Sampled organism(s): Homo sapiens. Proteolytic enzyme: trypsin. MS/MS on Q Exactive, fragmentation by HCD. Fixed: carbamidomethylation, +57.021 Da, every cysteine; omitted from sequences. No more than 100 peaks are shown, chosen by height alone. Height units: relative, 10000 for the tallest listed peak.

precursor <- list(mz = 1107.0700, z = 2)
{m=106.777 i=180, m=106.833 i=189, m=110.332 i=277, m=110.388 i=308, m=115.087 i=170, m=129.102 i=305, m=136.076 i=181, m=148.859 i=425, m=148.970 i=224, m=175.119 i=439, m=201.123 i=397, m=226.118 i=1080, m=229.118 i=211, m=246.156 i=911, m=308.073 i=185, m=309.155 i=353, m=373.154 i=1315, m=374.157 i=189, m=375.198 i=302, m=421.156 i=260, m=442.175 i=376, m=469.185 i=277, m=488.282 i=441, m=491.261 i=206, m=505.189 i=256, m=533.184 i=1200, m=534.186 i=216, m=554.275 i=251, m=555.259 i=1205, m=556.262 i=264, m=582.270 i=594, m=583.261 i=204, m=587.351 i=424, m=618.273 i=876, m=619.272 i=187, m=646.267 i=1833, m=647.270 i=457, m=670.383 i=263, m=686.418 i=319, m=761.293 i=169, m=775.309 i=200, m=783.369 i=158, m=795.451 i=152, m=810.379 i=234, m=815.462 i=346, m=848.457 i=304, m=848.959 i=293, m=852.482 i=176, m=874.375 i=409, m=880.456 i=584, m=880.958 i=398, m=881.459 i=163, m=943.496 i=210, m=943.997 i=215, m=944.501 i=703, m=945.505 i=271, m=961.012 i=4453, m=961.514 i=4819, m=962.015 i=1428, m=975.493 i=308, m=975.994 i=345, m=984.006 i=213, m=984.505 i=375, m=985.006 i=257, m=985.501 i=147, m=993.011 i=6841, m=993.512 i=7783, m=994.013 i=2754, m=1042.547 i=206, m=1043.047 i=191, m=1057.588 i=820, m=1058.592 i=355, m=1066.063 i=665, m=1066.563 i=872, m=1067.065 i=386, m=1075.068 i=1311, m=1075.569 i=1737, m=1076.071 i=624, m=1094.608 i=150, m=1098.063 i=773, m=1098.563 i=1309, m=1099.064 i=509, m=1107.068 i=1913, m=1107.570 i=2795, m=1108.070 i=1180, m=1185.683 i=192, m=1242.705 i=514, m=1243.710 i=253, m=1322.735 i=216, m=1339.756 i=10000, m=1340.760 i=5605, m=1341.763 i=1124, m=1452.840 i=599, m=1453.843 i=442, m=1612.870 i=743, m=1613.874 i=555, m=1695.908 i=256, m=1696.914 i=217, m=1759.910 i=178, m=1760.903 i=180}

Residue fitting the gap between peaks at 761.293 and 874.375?
They sit 113.082 apart, and that matches leucine or isoleucine (L/I) (residue mass 113.084).

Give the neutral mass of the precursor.
2212.125 Da, found by subtracting 1.00728 from the m/z and multiplying the difference by 2.

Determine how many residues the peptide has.
Number of residues: 19.

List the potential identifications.
EVPQM(ox)CIPGKIEEVVLEAR (0.99)

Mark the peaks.
| m/z | ion |
|---|---|
| 1339.756 | y12+ |
| 993.512 | y17++ iso1 |
| 993.011 | y17++ |
| 1340.760 | y12+ iso1 |
| 961.514 | y17-CH4SO++ iso1 |
| 961.012 | y17-CH4SO++ |
| 1107.570 | precursor++ iso1 |
| 994.013 | y17++ iso2 |
| 1107.068 | precursor++ |
| 646.267 | int(PQM(ox)CI) |
| 1075.569 | precursor-CH4SO++ iso1 |
| 962.015 | y17-CH4SO++ iso2 |
| 373.154 | int(PQM(ox)) |
| 1075.068 | precursor-CH4SO++ |
| 1098.563 | precursor-NH3++ |
| 533.184 | int(PQM(ox)C) |
| 1108.070 | precursor++ iso2 |
| 1341.763 | y12+ iso2 |
| 226.118 | int(PQ) |
| 246.156 | y2+ |
| 1057.588 | y9+ |
| 1098.063 | precursor-H2O++ |
| 1612.870 | y14+ |
| 944.501 | y8+ |
| 1076.071 | precursor-CH4SO++ iso2 |
| 1452.840 | y13+ |
| 880.456 | y15++ |
| 1613.874 | y14+ iso1 |
| 1242.705 | y11+ |
| 1099.064 | precursor-NH3++ iso1 |
| 647.270 | int(PQM(ox)CI) iso1 |
| 1453.843 | y13+ iso1 |
| 488.282 | y4+ |
| 175.119 | y1+ |
| 587.351 | y5+ |
| 874.375 | b7+ |
| 880.958 | y15++ iso1 |
| 201.123 | a2+ |
| 984.505 | y17-H2O++ iso1 |
| 1058.592 | y9+ iso1 |
| 815.462 | y7+ |
| 975.994 | b17-H2O++ iso1 |
| 686.418 | y6+ |
| 975.493 | b17-H2O++ |
| 848.457 | y15-CH4SO++ |
| 375.198 | y3+ |
| 848.959 | y15-CH4SO++ iso1 |
| 945.505 | y8+ iso1 |
| 670.383 | y12++ |
| 421.156 | int(M(ox)CI) |
| 985.006 | y17-H2O++ iso2 |
| 1695.908 | y15-CH4SO+ |
| 1243.710 | y11+ iso1 |
| 810.379 | b7-CH4SO+ |
| 1696.914 | y15-CH4SO+ iso1 |
| 534.186 | int(PQM(ox)C) iso1 |
| 1322.735 | y12-NH3+ |
| 984.006 | y17-H2O++ |
| 229.118 | b2+ |
| 1042.547 | y18++ |
| 1185.683 | y10+ |
| 1043.047 | y18++ iso1 |
| 374.157 | int(PQM(ox)) iso1 |
| 308.073 | int(M(ox)C) |
| 1760.903 | y15+ iso1 |
| 1759.910 | y15+ |
| 761.293 | b6+ |
| 881.459 | y15++ iso2 |
| 985.501 | y17-H2O++ iso3 |

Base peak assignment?
That peak, m/z 1339.756, is y12+: the last 12 residues (PGKIEEVVLEAR), charge 1+.

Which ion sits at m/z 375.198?
What appears at m/z 375.198 is y3+, namely the last 3 residues (EAR), charge 1+.

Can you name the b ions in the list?
b2, b6 and b7.

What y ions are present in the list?
y1, y2, y3, y4, y5, y6, y7, y8, y9, y10, y11, y12, y13, y14, y15, y17 and y18.